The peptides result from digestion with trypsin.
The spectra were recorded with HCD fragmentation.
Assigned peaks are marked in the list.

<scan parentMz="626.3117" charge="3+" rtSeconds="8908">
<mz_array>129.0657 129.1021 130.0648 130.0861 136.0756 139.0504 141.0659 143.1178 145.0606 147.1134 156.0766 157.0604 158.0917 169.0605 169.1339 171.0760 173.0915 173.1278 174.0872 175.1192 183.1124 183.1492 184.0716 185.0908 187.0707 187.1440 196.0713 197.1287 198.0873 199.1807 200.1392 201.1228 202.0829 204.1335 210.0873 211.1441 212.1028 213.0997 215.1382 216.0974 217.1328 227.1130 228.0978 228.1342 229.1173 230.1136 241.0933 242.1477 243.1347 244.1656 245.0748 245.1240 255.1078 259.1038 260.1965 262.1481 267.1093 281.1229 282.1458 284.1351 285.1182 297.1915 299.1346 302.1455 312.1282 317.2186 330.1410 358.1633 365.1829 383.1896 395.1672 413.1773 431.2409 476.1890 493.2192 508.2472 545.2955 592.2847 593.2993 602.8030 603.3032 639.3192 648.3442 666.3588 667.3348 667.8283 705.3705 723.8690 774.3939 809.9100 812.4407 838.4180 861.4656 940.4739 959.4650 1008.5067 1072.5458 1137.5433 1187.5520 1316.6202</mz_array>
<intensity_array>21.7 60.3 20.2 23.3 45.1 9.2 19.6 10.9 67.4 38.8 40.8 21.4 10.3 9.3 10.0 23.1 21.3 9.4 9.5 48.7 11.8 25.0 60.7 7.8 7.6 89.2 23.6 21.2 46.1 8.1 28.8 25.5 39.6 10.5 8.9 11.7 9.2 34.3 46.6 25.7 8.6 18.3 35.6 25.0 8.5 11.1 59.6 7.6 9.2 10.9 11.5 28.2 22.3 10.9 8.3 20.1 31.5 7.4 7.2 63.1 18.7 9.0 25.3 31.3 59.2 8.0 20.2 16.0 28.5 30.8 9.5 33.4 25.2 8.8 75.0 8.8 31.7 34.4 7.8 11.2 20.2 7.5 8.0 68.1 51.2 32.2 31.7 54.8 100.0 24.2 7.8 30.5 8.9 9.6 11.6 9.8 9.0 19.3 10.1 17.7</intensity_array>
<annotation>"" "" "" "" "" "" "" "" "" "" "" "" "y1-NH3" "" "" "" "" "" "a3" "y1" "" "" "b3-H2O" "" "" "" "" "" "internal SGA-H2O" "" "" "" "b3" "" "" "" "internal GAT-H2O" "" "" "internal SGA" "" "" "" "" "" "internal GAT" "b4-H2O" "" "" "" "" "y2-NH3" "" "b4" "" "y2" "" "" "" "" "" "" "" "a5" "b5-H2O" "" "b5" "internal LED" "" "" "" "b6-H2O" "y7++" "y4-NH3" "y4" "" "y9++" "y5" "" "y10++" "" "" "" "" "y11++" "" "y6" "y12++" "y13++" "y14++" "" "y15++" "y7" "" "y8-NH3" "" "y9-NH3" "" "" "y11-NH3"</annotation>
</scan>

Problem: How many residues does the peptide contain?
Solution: Its length is 18 residues.

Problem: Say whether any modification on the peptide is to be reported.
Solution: Yes, the peptide carries carbamidomethylation on C16.

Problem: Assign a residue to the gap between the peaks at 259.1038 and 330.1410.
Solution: The gap equals 71.0372 and corresponds to alanine (A), which has a residue mass of 71.0371.

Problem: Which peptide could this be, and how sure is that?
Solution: GGSGATLEDLDRLVAC[Carbamidomethyl]SR
Confidence: firm
Close rivals: none close